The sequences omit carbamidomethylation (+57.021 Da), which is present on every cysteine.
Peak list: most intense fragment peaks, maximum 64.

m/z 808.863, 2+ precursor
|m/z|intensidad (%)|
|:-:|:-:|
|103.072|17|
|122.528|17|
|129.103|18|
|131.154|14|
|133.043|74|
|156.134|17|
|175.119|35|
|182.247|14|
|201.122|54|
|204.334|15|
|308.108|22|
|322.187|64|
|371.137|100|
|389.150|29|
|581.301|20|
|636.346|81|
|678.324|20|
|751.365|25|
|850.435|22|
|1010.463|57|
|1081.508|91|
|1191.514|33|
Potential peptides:
- EVCFACVDGKEFR | 99%
Formula: C69H105N19O22S2
Share of listed intensity explained: 78%
Cleavages seen: 8 of 12
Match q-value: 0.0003
Protein: Clathrin heavy chain 1 (CLTC, Q00610)
Position in protein: 1255-1267
Precursor neutral mass: 1615.711 Da
Stretches of unproven order: E1-C3, G9-E11
Peaks accounted for: b3-H2O at 371.137 | y9 at 1081.508 | y5 at 636.346 | C(cam) immonium at 133.043 | y2 at 322.187 | y8 at 1010.463 | a2 at 201.122 | y1 at 175.119 | b3 at 389.150 | y6 at 751.365 | y7 at 850.435 | internal-CF at 308.108

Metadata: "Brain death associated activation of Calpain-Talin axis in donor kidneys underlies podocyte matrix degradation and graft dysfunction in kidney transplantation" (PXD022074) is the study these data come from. Organism of origin: Homo sapiens. Sample details: run type: fraction series; material: kidney cortex biopsy, pooled; fraction: gel slice 03. Digestion: trypsin. MS used: Q Exactive HF.